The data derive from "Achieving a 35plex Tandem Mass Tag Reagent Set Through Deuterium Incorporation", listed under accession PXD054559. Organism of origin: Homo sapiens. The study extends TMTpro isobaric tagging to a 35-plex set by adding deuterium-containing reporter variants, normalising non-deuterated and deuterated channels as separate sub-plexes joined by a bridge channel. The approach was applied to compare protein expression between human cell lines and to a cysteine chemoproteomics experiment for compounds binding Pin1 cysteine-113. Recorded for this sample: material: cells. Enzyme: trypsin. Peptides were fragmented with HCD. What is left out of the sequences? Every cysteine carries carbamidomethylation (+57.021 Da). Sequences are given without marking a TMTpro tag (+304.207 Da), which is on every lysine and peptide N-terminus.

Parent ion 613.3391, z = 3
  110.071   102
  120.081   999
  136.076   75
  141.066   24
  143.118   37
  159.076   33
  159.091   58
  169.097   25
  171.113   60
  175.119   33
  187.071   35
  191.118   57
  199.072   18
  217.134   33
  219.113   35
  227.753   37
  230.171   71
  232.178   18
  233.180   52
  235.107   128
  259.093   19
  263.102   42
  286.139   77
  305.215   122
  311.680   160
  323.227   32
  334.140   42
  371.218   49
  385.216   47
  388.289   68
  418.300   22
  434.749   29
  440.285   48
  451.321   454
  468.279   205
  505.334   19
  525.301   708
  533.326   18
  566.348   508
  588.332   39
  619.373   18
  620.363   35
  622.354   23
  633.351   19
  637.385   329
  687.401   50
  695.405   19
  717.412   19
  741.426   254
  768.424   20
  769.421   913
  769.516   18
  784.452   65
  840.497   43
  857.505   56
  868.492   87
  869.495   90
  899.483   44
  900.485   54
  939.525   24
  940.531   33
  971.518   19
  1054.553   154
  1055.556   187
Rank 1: YGPFVADFADK
Confidence: confident
Modifications: only the fixed ones
Theoretical neutral mass: 1836.9907 Da
Explained intensity: 82%
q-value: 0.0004
Source protein: ATP synthase peripheral stalk subunit b, mitochondrial (ATP5PB, P24539)
Measured neutral mass: 1836.995 Da
Stretches of unproven order: none
Assigned peaks: 120.081 [immonium F]; 136.076 [immonium Y]; 143.118 [int(VA-CO)]; 159.076 [int(AD-CO)]; 171.113 [int(VA)]; 187.071 [int(AD)]; 191.118 [int(FA-CO)]; 219.113 [int(FA)]; 235.107 [int(DF-CO)]; 263.102 [int(DF)]; 286.139 [int(VAD)]; 305.215 [cleaved tag]; 334.140 [int(ADF)]; 440.285 [a1]; 451.321 [y1]; 468.279 [b1]; 525.301 [b2]; 566.348 [y2]; 619.373 [y3-H2O]; 620.363 [y3-NH3]; 622.354 [b3]; 637.385 [y3]; 741.426 [a4]; 769.421 [b4]; 784.452 [y4]; 840.497 [a5]; 868.492 [b5]; 869.495 [b5 iso1]; 899.483 [y5]; 939.525 [b6]; 1054.553 [b7]; 1055.556 [b7 iso1]